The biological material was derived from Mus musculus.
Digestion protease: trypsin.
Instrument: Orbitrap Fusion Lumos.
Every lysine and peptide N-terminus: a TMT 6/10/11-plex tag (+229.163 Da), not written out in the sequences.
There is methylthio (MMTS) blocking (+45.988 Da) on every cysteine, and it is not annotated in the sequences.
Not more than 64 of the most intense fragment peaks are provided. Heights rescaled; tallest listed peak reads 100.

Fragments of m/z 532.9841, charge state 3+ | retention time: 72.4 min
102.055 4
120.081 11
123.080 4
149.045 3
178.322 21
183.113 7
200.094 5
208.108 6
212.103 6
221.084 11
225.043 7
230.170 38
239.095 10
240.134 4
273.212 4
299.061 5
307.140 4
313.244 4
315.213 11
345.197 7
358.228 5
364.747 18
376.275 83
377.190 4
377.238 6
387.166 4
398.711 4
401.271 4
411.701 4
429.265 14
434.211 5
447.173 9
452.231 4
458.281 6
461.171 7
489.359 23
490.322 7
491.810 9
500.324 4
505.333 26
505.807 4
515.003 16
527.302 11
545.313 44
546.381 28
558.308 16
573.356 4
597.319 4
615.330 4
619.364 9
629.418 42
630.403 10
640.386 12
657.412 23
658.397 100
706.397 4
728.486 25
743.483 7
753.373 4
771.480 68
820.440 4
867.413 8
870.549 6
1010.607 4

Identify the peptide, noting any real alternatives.
DLSLIVT(ph)GLK, very high, 99%

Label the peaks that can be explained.
whole tag = 230.170, y4-H3PO4++ = 315.213, b1 = 345.197, y5-H3PO4++ = 364.747, y1 = 376.275, b2 = 458.281, y2 = 489.359, precursor-H3PO4+++ = 500.324, b3 = 545.313, y3 = 546.381, y4-H3PO4 = 629.418, a4 = 630.403, b4-H2O = 640.386, b4 = 658.397, y5-H3PO4 = 728.486, a5 = 743.483, b5 = 771.480, b6 = 870.549, b8-H3PO4 = 1010.607

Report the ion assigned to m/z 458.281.
The m/z 458.281 peak is b2, meaning the first 2 residues (DL), charge 1+.